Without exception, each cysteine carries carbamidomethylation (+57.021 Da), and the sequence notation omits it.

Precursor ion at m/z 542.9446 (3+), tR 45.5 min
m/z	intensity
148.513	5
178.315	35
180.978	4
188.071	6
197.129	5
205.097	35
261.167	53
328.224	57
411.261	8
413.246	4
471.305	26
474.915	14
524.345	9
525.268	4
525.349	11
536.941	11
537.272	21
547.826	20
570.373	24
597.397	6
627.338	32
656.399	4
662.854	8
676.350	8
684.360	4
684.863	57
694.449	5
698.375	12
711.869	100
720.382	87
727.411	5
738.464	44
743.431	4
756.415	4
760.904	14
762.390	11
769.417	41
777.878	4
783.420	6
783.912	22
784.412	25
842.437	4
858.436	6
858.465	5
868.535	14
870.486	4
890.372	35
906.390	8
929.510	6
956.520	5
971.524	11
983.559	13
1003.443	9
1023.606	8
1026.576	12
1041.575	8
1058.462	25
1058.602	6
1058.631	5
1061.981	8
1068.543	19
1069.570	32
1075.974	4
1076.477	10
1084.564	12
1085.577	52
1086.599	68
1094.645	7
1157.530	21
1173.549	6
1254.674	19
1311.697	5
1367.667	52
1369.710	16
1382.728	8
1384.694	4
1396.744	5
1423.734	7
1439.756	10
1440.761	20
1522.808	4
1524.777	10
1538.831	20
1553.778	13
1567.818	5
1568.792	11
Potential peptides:
1) SRLPVAPREACNAW, very strong
PTMs: only the fixed ones
Molecular formula: C70H111N23O20S
Precursor mass error: +1.4 ppm
Explained intensity: 48%
Bonds covered: 11 of 13
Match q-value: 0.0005
Order taken from the database: L3-P4, R8-E9
Interpreted peaks: [(205.097, "y1"), (906.390, "y7"), (1003.443, "y8"), (1173.549, "y10"), (890.372, "z7"), (1058.462, "z9"), (1157.530, "z10"), (1367.667, "z12"), (762.390, "z13(2+)"), (676.350, "b12(2+)"), (711.869, "b13(2+)"), (261.167, "c2"), (471.305, "c4"), (570.373, "c5"), (738.464, "c7"), (1023.606, "c9"), (1094.645, "c10"), (547.826, "c10(2+)"), (1254.674, "c11"), (684.863, "c12(2+)"), (1439.756, "c13"), (720.382, "c13(2+)"), (1524.777, "z13+H"), (536.941, "precursor-H2O(3+)"), (537.272, "precursor-NH3(3+)"), (197.129, "int PV")]

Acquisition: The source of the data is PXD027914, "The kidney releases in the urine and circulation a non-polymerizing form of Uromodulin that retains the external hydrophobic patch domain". The sample was sourced from Homo sapiens. Recorded for this sample: method: Orbitrap Fusion Lumos, chymotrypsin digest, EThcD. enzyme=chymotrypsin. Fragmentation used: EThcD.